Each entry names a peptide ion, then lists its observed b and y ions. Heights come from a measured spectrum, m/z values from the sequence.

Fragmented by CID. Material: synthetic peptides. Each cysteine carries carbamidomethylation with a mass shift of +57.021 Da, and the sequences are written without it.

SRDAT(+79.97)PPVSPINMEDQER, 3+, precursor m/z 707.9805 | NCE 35
304.162	3	y(2)
354.639	4	b(6)^2+
403.166	5	b(7)^2+
404.169	5	y(6)^2+
430.204	2	b(4)
432.220	5	y(3)
452.700	11	b(8)^2+
461.190	5	y(7)^2+
496.216	17	b(9)^2+
517.732	1	y(8)^2+
544.742	12	b(10)^2+
547.247	16	y(4)
566.259	100	y(9)^2+
601.284	22	b(11)^2+
609.775	69	y(10)^2+
611.219	61	b(5)
658.306	16	b(12)^2+
659.309	10	y(11)^2+
676.290	37	y(5)
723.826	7	b(13)^2+
756.362	65	y(13)^2+
788.347	10	b(14)^2+
807.330	17	y(6)
845.861	3	b(15)^2+
846.869	14	y(14)^2+
904.392	42	b(8)
909.890	2	b(16)^2+
921.373	30	y(7)
974.411	17	b(17)^2+
991.424	37	b(9)
1034.457	4	y(8)
1131.510	23	y(9)
1201.561	4	b(11)
1218.542	10	y(10)
1317.610	1	y(11)

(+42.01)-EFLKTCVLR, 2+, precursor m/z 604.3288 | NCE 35
175.119	2	y(1)
288.203	3	y(2)
319.129	36	b(2)
387.271	3	y(3)
388.726	18	y(6)^2+
432.213	7	b(3)
445.268	9	y(7)^2+
517.273	1	b(8)^2+
518.802	61	y(8)^2+
547.302	21	y(4)
560.308	2	b(4)
648.350	100	y(5)
661.356	3	b(5)
776.445	63	y(6)
889.529	13	y(7)
1036.597	3	y(8)

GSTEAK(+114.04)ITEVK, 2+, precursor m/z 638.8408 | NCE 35
246.181	41	y(2)
295.181	1	y(5)^2+
344.667	3	b(6)^2+
375.224	40	y(3)
401.209	5	b(7)^2+
416.250	9	y(6)^2+
446.188	9	b(5)
451.769	14	y(7)^2+
476.271	97	y(4)
516.290	22	y(8)^2+
565.788	7	b(10)^2+
566.814	82	y(9)^2+
589.356	84	y(5)
610.330	39	y(10)^2+
688.326	39	b(6)
801.410	64	b(7)
831.493	52	y(6)
902.531	100	y(7)
1031.573	69	y(8)
1130.569	74	b(10)
1132.621	2	y(9)

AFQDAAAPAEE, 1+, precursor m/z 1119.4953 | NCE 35
347.171	1	b(3)
445.193	23	y(4)
462.198	1	b(4)
516.230	21	y(5)
533.235	3	b(5)
587.267	7	y(6)
604.273	12	b(6)
658.304	14	y(7)
675.310	100	b(7)
772.362	3	b(8)
773.331	3	y(8)
843.400	14	b(9)
901.390	4	y(9)
972.442	39	b(10)

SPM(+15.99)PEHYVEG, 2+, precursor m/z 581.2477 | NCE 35
205.082	5	y(2)
304.150	3	y(3)
332.127	2	b(3)
415.688	5	y(7)^2+
429.676	11	b(7)^2+
467.214	3	y(4)
479.210	23	b(8)^2+
489.205	11	y(8)^2+
537.732	6	y(9)^2+
543.732	100	b(9)^2+
558.223	4	b(5)
604.273	3	y(5)
695.282	8	b(6)
830.368	29	y(7)
858.345	10	b(7)
957.413	46	b(8)
977.403	5	y(8)

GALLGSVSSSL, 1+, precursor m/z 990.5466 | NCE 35
355.234	2	b(4)
393.198	26	y(4)
412.255	6	b(5)
492.266	6	y(5)
499.287	19	b(6)
579.298	13	y(6)
598.356	94	b(7)
636.320	38	y(7)
685.388	47	b(8)
749.404	55	y(8)
772.420	49	b(9)
859.452	100	b(10)
862.488	47	y(9)

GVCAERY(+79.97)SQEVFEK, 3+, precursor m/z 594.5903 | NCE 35
276.155	4	y(2)
317.128	12	b(3)
337.158	1	b(6)^2+
388.165	4	b(4)
390.200	3	y(6)^2+
423.224	15	y(3)
433.716	3	y(7)^2+
458.673	10	b(7)^2+
502.189	16	b(8)^2+
517.208	4	b(5)
522.292	15	y(4)
555.231	18	y(8)^2+
566.218	36	b(9)^2+
630.739	24	b(10)^2+
633.282	12	y(9)^2+
651.335	25	y(5)
673.309	3	b(6)
680.274	12	b(11)^2+
697.803	19	y(10)^2+
733.322	67	y(11)^2+
753.808	7	b(12)^2+
779.393	13	y(6)
813.337	100	y(12)^2+
818.329	10	b(13)^2+
862.871	10	y(13)^2+
866.425	1	y(7)
916.338	3	b(7)
1003.370	3	b(8)

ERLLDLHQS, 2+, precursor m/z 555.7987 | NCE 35
234.108	12	y(2)
286.151	2	b(2)
371.167	8	y(3)
399.235	2	b(3)
439.248	31	b(7)^2+
484.251	56	y(4)
491.277	18	y(8)^2+
503.277	85	b(8)^2+
512.319	11	b(4)
599.278	4	y(5)
627.346	100	b(5)
712.362	1	y(6)
740.430	16	b(6)
825.446	2	y(7)
877.489	36	b(7)
981.548	5	y(8)

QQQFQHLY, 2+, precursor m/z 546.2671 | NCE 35
182.081	22	y(1)
257.124	6	b(2)
295.165	12	y(2)
385.183	4	b(3)
399.188	13	b(6)^2+
418.208	13	y(6)^2+
432.224	48	y(3)
455.730	100	b(7)^2+
482.238	5	y(7)^2+
532.251	5	b(4)
560.283	42	y(4)
660.310	4	b(5)
707.351	62	y(5)
797.369	8	b(6)
835.410	19	y(6)
910.453	7	b(7)

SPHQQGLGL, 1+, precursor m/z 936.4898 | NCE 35
450.210	1	b(4)
487.287	3	y(5)
578.268	2	b(5)
615.346	5	y(6)
748.374	9	b(7)
752.405	100	y(7)
805.395	3	b(8)

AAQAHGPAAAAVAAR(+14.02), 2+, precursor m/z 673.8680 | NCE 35
271.140	5	b(3)
331.209	2	y(3)
342.177	6	b(4)
430.277	3	y(4)
434.754	5	y(10)^2+
459.233	2	b(11)^2+
479.236	32	b(5)
501.314	4	y(5)
503.283	50	y(11)^2+
508.767	5	b(12)^2+
536.258	27	b(6)
538.802	15	y(12)^2+
544.286	1	b(13)^2+
572.352	8	y(6)
579.804	2	b(14)^2+
602.831	11	y(13)^2+
633.310	2	b(7)
638.349	3	y(14)^2+
643.389	12	y(7)
704.347	3	b(8)
714.426	2	y(8)
775.385	4	b(9)
811.478	47	y(9)
846.422	3	b(10)
868.500	100	y(10)
917.459	3	b(11)
1005.559	26	y(11)
1016.527	3	b(12)
1076.596	5	y(12)
1087.564	2	b(13)
1158.601	5	b(14)

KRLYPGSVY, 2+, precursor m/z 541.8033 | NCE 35
182.081	5	y(1)
281.150	5	y(2)
285.203	1	b(2)
358.216	2	b(6)^2+
398.287	1	b(3)
401.732	10	b(7)^2+
451.266	100	b(8)^2+
477.756	2	y(8)^2+
522.256	20	y(5)
561.351	24	b(4)
658.404	2	b(5)
685.319	2	y(6)
715.425	5	b(6)
802.457	9	b(7)
901.525	10	b(8)
954.504	1	y(8)